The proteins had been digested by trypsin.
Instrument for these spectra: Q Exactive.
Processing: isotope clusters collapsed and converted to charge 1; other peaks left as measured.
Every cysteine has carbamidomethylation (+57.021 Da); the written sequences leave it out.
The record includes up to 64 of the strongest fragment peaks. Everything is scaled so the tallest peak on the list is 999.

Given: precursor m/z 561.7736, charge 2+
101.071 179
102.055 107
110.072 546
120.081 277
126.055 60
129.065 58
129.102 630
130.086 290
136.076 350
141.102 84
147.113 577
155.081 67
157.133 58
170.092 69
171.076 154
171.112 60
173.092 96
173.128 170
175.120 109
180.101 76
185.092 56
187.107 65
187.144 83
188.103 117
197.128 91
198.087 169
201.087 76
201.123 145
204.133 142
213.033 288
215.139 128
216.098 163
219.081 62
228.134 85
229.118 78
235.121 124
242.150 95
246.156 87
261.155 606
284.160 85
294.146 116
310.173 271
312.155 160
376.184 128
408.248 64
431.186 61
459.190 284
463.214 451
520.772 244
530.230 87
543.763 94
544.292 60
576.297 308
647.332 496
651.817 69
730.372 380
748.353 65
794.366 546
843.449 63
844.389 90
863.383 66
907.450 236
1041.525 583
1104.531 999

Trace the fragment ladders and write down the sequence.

Precursor neutral mass is 1121.533 Da (m/z 561.7736, charge state 2+).

Series: y; read from: C-terminus; start: water plus a proton (19.018):
y1 147.113: +128.095 = K
y2 204.133: +57.020 = G
y3 261.155: +57.022 = G
y4 376.184: +115.029 = D
y5 463.214: +87.030 = S
y6 576.297: +113.083 = L/I
y7 647.332: +71.035 = A
y8 794.366: +147.034 = M(+15.99)
y9 907.450: +113.084 = L/I
Gap between the last y ion and the whole peptide (MH+): 215.09 = a gap, perhaps N + T, or Q + S

The steps fix [215.09]LM[Oxidation]ALSDGGK, where a mass stands for residues that they leave open. Read L as L or I.

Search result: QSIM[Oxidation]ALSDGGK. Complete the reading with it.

215.09: QS, 215.091 by calculation
Its calculated mass is 1121.539 Da, and the precursor gives 1121.533.

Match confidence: 90%
Annotated peaks: y1-H2O 129.102, y3 261.155, y1 147.113, y8 794.366, y7 647.332, y5 463.214, y8-CH4SO 730.372, y6 576.297, y1-NH3 130.086, b4-NH3 459.190, y9 907.450, a1 101.071, int(SI-CO) 173.128, b2-H2O 198.087, b2 216.098, b3-NH3 312.155, int(SI) 201.123, y2 204.133, y4 376.184, a2 188.103, b8-H2O 844.389, b5-NH3 530.230, y2-NH3 187.107, int(M[Oxidation]A) 219.081